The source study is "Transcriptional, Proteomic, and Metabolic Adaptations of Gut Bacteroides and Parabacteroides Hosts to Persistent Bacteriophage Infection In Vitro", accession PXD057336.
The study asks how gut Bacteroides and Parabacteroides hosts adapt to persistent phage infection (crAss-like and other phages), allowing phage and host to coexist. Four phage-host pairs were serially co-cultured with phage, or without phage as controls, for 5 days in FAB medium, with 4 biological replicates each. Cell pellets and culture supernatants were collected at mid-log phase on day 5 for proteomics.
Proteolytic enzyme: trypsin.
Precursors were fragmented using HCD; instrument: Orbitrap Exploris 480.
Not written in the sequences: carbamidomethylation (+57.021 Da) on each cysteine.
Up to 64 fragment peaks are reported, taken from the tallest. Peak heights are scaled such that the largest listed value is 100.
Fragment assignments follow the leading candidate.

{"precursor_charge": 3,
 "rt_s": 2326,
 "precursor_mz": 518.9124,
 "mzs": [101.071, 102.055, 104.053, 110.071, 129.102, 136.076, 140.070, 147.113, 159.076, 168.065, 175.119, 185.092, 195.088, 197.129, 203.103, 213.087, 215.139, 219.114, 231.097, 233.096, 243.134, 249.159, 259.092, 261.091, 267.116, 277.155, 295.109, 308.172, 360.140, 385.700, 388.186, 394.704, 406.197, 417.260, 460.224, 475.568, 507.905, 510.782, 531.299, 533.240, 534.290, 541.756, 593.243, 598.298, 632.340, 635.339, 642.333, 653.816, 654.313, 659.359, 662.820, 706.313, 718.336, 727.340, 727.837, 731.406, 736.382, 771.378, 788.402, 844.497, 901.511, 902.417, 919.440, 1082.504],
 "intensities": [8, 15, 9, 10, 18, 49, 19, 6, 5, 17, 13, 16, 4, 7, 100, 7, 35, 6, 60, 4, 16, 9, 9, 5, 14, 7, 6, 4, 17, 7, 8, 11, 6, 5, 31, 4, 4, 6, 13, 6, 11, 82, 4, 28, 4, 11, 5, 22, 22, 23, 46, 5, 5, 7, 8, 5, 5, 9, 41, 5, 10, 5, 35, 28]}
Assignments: y1 (175.12) | y3 (417.26) | y4 (531.30) | y5 (659.36) | y6 (788.40) | y6^2 (394.70) | y7 (919.44) | y7^2 (460.22) | y8 (1082.50) | y8^2 (541.76) | y9^2 (598.30) | y10^2 (662.82) | y11^2 (727.34) | b2 (231.10) | b3 (360.14) | y5-NH3 (642.33) | y6-NH3 (771.38) | y6-H2O^2 (385.70) | y7-NH3 (902.42) | y8-NH3^2 (533.24) | y10-H2O^2 (653.82) | y11-H2O^2 (718.34) | b2-H2O (213.09) | a2 (203.10) | int EI-CO (215.14) | int ME-CO (233.10) | int EI (243.13) | int IY-CO (249.16) | int EE (259.09) | int ME (261.09) | int YM-CO (267.12) | int IY (277.16) | int YM (295.11) | int EIY-H2O (388.19) | int EIY (406.20) | Imm-Q (101.07) | Imm-E (102.06) | Imm-M (104.05) | Imm-Y (136.08) | y10-H2O^2 13C (654.31) | y11^2 13C (727.84)
Best candidate: TEEIYMEQNNKR, near certain, 99%
Mods: none | Formula: C64H103N19O24S | Theoretical neutral mass: 1553.7144 Da | Mass error: +0.6 ppm | Share of listed intensity explained: 82% | Bond coverage: 10 of 11 | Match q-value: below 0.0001 | Precursor neutral mass: 1553.715 Da
Likely also present: NPM(ox)AYLNTTSDKGK/3 at m/z 519.25, with y1 (147.11) | y5 (534.29) | b5 (593.24) | y6 (635.34) | y7 (736.38)